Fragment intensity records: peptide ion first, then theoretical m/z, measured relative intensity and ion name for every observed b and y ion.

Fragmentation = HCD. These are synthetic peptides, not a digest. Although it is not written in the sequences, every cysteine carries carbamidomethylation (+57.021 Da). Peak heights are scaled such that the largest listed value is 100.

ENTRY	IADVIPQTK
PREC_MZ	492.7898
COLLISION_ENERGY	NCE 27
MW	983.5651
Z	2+
Ion m/z	RA	label
147.113	1	y1
185.128	47	b2
248.160	4	y2
300.155	29	b3
376.219	1	y3
399.224	20	b4
473.272	100	y4
512.308	4	b5
586.356	28	y5
685.424	13	y6
800.451	66	y7
871.488	34	y8

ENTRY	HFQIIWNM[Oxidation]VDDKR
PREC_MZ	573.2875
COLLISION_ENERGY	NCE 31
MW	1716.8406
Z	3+
Ion m/z	RA	label
152.111	2	y2^2+
175.119	23	y1
209.624	2	y3^2+
267.138	3	y4^2+
285.135	46	b2
303.214	78	y2
316.672	6	y5^2+
320.184	4	b5^2+
390.189	11	y6^2+
413.193	28	b3
418.241	16	y3
447.211	16	y7^2+
470.245	5	b7^2+
526.277	94	b4
533.268	49	y4
540.251	20	y8^2+
543.763	18	b8^2+
596.793	8	y9^2+
632.336	50	y5
639.361	100	b5
653.335	7	y10^2+
717.364	10	y11^2+
779.372	24	y6
790.898	9	y12^2+
825.441	19	b6
893.415	28	y7
939.484	16	b7
1079.494	15	y8
1086.519	3	b8
1192.578	6	y9

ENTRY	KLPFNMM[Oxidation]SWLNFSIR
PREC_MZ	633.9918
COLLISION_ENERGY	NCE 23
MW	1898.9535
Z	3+
Ion m/z	RA	label
175.119	36	y1
242.186	18	b2
288.203	3	y2
318.677	3	y5^2+
366.199	5	b6^2+
375.235	22	y3
439.717	12	b7^2+
468.259	6	y7^2+
483.233	5	b8^2+
486.307	2	b4
511.775	6	y8^2+
522.303	26	y4
576.272	22	b9^2+
585.292	7	y9^2+
600.350	10	b5
632.815	16	b10^2+
636.346	100	y5
650.812	3	y10^2+
689.836	7	b11^2+
731.391	9	b6
749.430	62	y6
763.370	8	b12^2+
781.368	2	y12^2+
829.895	37	y13^2+
878.426	12	b7
935.510	7	y7
965.458	14	b8
1022.542	20	y8
1151.538	17	b9
1264.622	3	b10

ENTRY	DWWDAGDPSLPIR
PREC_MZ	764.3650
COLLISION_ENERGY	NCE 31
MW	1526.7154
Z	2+
Ion m/z	RA	label
175.119	11	y1
288.203	2	y2
302.114	39	b2
385.256	23	y3
488.193	6	b3
498.340	3	y4
603.220	5	b4
674.257	4	b5
682.425	100	y6
797.452	6	y7
854.473	22	y8
925.510	22	y9
1040.537	34	y10
1226.616	16	y11

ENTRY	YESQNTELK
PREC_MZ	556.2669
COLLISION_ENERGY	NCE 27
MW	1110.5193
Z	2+
Ion m/z	RA	label
147.113	8	y1
260.197	9	y2
293.113	45	b2
380.145	4	b3
389.239	3	y3
410.214	4	y7^2+
474.735	1	y8^2+
490.287	5	y4
508.204	1	b4
604.330	13	y5
732.389	7	y6
819.421	100	y7
852.337	1	b7
948.463	18	y8